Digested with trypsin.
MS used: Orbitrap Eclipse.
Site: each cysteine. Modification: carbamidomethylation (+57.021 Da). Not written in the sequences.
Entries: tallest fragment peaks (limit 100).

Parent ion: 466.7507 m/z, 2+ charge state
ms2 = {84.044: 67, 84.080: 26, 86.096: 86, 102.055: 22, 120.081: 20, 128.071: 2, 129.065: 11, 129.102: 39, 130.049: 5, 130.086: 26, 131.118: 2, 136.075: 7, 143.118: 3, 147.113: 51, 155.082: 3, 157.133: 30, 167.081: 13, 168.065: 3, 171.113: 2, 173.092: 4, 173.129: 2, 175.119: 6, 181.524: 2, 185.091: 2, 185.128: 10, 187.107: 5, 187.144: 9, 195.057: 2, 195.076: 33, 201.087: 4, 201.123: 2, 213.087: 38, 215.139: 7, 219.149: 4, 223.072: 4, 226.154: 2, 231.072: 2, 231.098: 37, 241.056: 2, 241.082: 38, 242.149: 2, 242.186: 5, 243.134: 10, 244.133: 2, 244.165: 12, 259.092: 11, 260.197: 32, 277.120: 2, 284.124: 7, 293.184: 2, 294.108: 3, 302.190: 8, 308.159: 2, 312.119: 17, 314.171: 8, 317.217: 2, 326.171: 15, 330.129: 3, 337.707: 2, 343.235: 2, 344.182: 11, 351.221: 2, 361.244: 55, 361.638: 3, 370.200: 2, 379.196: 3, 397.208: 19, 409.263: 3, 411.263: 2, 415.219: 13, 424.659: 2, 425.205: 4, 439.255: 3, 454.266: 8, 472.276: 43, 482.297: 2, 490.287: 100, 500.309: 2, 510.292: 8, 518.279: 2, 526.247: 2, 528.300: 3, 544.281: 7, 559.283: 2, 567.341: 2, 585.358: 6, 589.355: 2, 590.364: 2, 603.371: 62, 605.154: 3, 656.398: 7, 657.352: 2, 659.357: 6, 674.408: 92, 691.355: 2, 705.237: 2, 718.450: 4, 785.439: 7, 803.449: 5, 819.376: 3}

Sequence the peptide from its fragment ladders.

The precursor is at m/z 466.7507, its charge is 2+, and its neutral mass is 931.487 Da.

y ladder from the C-terminus, baseline water + proton = 19.018:
y1 147.113: +128.095 = K
y2 260.197: +113.084 = L/I
y3 361.244: +101.047 = T
y4 490.287: +129.043 = E
y5 603.371: +113.084 = L/I
y6 674.408: +71.037 = A
y7 803.449: +129.041 = E
Delta mass, final y ion to intact peptide (MH+): 129.05 = E

b fragments, read from the N-terminus, starting with one proton (1.007):
b2 259.092: +258.085 = possibly E + E
b3 330.129: +71.037 = A

Peptide matched to the spectrum: EEALETLK, computed mass 931.486 Da. The masses do not tell L from I, so that choice is not read from the ladders.

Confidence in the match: high
Interpreted peaks: 147.113 y_1; 260.197 y_2; 361.244 y_3; 490.287 y_4; 603.371 y_5; 302.190 y_5^2+; 674.408 y_6; 337.707 y_6^2+; 803.449 y_7; 259.092 b_2; 330.129 b_3; 129.102 y_1-H2O; 130.086 y_1-NH3; 242.186 y_2-H2O; 343.235 y_3-H2O; 472.276 y_4-H2O; 585.358 y_5-H2O; 293.184 y_5-H2O^2+; 656.398 y_6-H2O; 785.439 y_7-H2O; 241.082 b_2-H2O; 312.119 b_3-H2O; 425.205 b_4-H2O; 102.055 a_1; 231.098 a_2; 157.133 internal AL-CO; 173.092 internal EA-CO; 185.128 internal AL; 187.144 internal TL-CO; 201.087 internal EA; 215.139 internal TL; 243.134 internal LE; 314.171 internal EAL; 326.171 internal LET-H2O; 344.182 internal LET; 415.219 internal ALET; 84.044 imm(E-H2O); 84.080 imm(K-NH3); 86.096 imm(L/I)